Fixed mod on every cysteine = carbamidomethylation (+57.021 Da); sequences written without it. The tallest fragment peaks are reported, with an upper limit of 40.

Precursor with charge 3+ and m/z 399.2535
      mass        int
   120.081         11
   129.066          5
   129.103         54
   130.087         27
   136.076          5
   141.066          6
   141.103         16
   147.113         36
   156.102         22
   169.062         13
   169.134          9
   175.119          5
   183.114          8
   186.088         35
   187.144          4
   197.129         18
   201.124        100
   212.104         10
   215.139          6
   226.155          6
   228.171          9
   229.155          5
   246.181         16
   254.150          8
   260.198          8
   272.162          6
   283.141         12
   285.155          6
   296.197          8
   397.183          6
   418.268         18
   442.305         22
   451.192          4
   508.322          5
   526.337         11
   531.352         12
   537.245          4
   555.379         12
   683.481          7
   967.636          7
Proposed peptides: {"DIGQVKLPVVK": 0.99}
Modified residues: none; Theoretical neutral mass: 1194.7336 Da; Matched intensity: 53%; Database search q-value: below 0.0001; Precursor neutral mass: 1194.739 Da
Explained peaks: [(147.11, "y1"), (246.18, "y2"), (442.31, "y4"), (555.38, "y5"), (683.48, "y6"), (967.64, "y9"), (129.10, "y1-H2O"), (130.09, "y1-NH3"), (228.17, "y2-H2O"), (229.16, "y2-NH3"), (201.12, "a2"), (285.16, "int GQV"), (296.20, "int PVV")]
Looks chimeric with: NPANASLLGTLK, 3+, precursor 400.23. Ions: b2 212.10, y2 260.20, b3 283.14, b4 397.18, y4 418.27, y5 531.35

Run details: Experimental condition: material: cell pellet. For digestion, trypsin was used. Measurements were performed with Q Exactive as the instrument.